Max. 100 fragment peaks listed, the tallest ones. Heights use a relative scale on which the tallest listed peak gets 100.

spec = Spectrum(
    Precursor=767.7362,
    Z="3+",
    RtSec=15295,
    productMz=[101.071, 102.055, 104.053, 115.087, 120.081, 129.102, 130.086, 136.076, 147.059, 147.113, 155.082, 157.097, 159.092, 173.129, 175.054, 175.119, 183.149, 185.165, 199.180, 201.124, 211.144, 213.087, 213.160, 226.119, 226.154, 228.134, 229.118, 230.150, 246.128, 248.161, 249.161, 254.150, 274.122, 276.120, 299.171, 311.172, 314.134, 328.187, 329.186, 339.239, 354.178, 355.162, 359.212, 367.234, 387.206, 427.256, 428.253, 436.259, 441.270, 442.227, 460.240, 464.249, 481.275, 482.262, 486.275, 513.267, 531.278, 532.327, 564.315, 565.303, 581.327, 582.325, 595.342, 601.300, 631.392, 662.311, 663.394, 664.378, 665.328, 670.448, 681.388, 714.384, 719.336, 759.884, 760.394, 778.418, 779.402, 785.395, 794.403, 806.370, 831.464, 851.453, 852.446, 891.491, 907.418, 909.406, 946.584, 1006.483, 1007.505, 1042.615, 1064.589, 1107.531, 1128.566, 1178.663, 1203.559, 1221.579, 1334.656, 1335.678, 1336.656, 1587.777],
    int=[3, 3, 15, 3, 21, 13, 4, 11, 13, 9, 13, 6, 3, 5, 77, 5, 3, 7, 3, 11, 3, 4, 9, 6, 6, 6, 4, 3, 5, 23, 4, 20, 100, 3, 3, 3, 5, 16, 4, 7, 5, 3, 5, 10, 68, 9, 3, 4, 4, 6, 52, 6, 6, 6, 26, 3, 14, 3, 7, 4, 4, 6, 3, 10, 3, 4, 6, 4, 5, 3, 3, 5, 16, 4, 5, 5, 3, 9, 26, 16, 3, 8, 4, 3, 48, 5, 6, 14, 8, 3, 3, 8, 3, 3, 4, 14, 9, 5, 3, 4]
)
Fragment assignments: immonium M at 104.053, y1-H2O at 129.102, y1-NH3 at 130.086, a1 at 147.059, y1 at 147.113, internal-PG at 155.082, internal-GV at 157.097, internal-TV-CO at 173.129, b1 at 175.054, internal-LP-CO at 183.149, internal-VL-CO at 185.165, internal-TV at 201.124, internal-LP at 211.144, internal-PD at 213.087, internal-VL at 213.160, internal-IN at 228.134, internal-DL at 229.118, y2-H2O at 230.150, a2 at 246.128, y2 at 248.161, internal-PGV at 254.150, b2 at 274.122, internal-PDT at 314.134, internal-LVD at 328.187, a3 at 359.212, internal-LPGV at 367.234, b3 at 387.206, internal-VLVD at 427.256, internal-VINT at 428.253, internal-LVDL at 441.270, y4-H2O at 442.227, y4 at 460.240, internal-PGVIN at 481.275, b4 at 486.275, y5-H2O at 513.267, y5 at 531.278, internal-PGVINT at 582.325, b5 at 601.300, y6 at 662.311, b6 at 714.384, y7 at 719.336, y16-H2O^2 at 785.395, y16^2 at 794.403, y8 at 806.370, y9 at 907.418, y10 at 1006.483, y11 at 1107.531, y12-H2O at 1203.559, y12 at 1221.579, y13 at 1334.656
Putative IDs:
1. [Carbamyl]-MVLVDLPGVINTVTSGMAPDTK (confidence 99%)
Modifications: carbamylation on the N-terminus
Calculated mass: 2300.1756 Da
Precursor mass error: +4.8 ppm
Bonds covered: 18 of 21
Organism: Homo sapiens
Measured neutral mass: 2300.187 Da

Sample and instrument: Sample from Homo sapiens. Conditions of this sample: material: cell line; strain: SNU119. Proteolytic enzyme: trypsin. The experiment used HCD for fragmentation.